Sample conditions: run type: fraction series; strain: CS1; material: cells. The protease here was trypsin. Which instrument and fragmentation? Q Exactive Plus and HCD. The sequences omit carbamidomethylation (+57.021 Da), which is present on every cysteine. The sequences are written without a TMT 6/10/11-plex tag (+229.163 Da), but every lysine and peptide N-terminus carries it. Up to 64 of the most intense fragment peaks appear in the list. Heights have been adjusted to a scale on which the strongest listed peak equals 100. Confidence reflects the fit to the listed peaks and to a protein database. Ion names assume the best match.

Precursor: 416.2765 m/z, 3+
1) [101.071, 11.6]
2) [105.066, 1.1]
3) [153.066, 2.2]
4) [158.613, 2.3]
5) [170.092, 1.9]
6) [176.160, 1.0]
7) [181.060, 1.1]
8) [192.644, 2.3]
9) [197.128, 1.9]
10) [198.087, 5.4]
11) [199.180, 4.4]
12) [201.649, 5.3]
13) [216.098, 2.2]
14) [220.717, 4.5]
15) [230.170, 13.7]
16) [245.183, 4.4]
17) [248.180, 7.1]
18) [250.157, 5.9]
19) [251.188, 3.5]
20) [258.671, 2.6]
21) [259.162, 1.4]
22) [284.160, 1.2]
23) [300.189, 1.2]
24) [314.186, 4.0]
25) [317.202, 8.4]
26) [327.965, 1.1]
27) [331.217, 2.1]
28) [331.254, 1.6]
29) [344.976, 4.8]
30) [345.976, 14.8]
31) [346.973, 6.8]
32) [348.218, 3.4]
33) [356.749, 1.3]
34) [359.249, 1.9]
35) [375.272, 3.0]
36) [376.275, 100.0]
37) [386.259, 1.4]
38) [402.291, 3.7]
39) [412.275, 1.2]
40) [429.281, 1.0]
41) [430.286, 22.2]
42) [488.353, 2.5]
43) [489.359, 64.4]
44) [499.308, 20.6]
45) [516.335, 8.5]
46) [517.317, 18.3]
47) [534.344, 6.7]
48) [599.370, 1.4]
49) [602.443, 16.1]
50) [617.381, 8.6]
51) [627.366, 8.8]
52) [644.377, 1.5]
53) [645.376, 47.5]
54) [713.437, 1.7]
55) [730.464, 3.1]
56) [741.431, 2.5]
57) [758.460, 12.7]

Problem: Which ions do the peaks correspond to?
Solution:
376.275 → y1
489.359 → y2
645.376 → b4
430.286 → b2
499.308 → b3-H2O
517.317 → b3
602.443 → y3
230.170 → whole tag
758.460 → b5
101.071 → immonium Q
627.366 → b4-H2O
617.381 → a4
317.202 → b1
198.087 → SQ-H2O internal
245.183 → y2++
402.291 → a2
730.464 → a5
741.431 → b5-NH3
216.098 → SQ internal
359.249 → y1-NH3
412.275 → b2-H2O

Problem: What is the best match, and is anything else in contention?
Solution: SISQLIK 0.99

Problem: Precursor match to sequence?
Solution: Since the calculated m/z is 416.2760, the error works out to +1.2 ppm.

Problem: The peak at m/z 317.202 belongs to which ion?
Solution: What appears at m/z 317.202 is b1, namely the first residue (S), charge 1+.